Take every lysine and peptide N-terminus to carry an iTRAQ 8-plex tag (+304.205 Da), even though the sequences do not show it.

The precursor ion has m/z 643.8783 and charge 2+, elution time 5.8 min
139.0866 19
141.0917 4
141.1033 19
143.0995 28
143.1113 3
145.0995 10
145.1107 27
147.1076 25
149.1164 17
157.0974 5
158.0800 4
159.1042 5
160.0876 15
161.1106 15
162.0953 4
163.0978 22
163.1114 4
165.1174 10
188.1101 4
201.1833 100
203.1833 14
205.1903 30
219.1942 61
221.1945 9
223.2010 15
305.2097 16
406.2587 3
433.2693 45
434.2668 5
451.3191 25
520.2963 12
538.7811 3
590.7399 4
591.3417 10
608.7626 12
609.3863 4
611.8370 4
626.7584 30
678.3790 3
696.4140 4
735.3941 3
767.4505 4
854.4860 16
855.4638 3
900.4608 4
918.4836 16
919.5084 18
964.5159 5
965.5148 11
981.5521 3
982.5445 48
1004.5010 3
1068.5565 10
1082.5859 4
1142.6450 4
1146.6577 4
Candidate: QSASGTK - high, 99%
Modifications: only the fixed ones
Monoisotopic mass: 1285.7451 Da
Precursor error: -2.4 ppm
Intensity explained: 18%
Bonds covered: 6 of 6
Observed mass: 1285.742 Da
Fragment annotation: 305.2097 [whole tag], 433.2693 [b_1], 451.3191 [y_1], 520.2963 [b_2], 591.3417 [b_3], 609.3863 [y_3], 678.3790 [b_4], 696.4140 [y_4], 735.3941 [b_5], 767.4505 [y_5], 854.4860 [y_6]

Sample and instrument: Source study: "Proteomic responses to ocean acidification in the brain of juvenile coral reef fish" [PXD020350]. Material from Acanthochromis polyacanthus was analysed. Sample conditions: material: whole brain; time: juvenile, 5 weeks old; extract: protein, tryptic peptides, SCX fractionated; mixed channels: control and elevated CO2 (short-term, long-term, inter-generational) for sensitive and tolerant parental phenotypes. Digestion enzyme: trypsin. Recorded on Q Exactive HF.